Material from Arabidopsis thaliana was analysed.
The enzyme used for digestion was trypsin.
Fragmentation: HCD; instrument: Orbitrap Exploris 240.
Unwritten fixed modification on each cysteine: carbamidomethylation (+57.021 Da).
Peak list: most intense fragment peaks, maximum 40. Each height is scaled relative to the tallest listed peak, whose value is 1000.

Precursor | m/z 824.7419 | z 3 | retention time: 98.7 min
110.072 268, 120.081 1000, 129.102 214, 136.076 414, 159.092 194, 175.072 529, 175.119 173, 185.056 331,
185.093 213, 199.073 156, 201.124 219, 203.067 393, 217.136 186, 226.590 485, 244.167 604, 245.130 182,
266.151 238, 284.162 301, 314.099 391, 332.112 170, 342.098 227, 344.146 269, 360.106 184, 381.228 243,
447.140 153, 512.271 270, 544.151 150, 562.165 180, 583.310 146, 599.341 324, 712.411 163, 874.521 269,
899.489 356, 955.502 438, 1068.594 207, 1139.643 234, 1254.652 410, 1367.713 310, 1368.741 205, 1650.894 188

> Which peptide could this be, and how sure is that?
DSEDDLFPSVLDALNEIAFHPK - 0.99

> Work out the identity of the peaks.
110.072 -> immonium H; 120.081 -> immonium F; 129.102 -> y1-H2O; 175.072 -> a2; 185.056 -> b2-H2O; 185.093 -> int. PS; 203.067 -> b2; 217.136 -> int. FP-CO; 244.167 -> y2; 245.130 -> int. FP; 266.151 -> int. PSV-H2O; 284.162 -> int. PSV; 314.099 -> b3-H2O; 332.112 -> b3; 342.098 -> int. EDD-H2O; 344.146 -> int. DDL; 360.106 -> int. EDD; 381.228 -> y3; 447.140 -> b4; 512.271 -> int. PSVLD; 544.151 -> b5-H2O; 562.165 -> b5; 583.310 -> int. PSVLDA; 599.341 -> y5; 712.411 -> y6; 899.489 -> y16 2+; 955.502 -> y8; 1068.594 -> y9; 1139.643 -> y10; 1254.652 -> y11; 1367.713 -> y12; 1650.894 -> y15